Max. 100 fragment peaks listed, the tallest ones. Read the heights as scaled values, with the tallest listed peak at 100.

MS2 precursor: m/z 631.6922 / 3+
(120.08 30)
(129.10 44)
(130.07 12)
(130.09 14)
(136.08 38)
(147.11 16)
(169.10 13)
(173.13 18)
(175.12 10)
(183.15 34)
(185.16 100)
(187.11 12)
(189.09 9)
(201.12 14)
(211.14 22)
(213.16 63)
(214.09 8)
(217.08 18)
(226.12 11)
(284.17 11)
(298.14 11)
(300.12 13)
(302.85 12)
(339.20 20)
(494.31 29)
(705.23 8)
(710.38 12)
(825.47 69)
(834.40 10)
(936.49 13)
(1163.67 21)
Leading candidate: LVVSETTPIQPPHPLHK
Confidence in the match: 90%
Elemental formula: C87H141N23O24; Precursor error: +1.5 ppm; Cleavages seen: 6 of 16; Protein match: Laccase abr2 (abr2, E9RBR0); Observed mass: 1892.055 Da; Cleavage: one end was not made by the enzyme
Interpreted peaks: 129.10: y1-18, 130.09: y1-17, 147.11: y1, 169.10: internal VS-18, 183.15: internal PI-28, 185.16: a2, 187.11: internal VS, 189.09: internal SE-28, 211.14: internal PI, 213.16: b2, 217.08: internal SE, 226.12: internal QP, 284.17: y2, 339.20: internal PIQ, 494.31: y4, 825.47: y7, 1163.67: y10

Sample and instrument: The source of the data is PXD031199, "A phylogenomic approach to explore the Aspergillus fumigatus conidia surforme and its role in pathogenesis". Sample conditions: material: conidial surface peptides (trypsin shaving); medium: potato dextrose agar. Proteins were digested with trypsin. These spectra were measured on Q Exactive HF.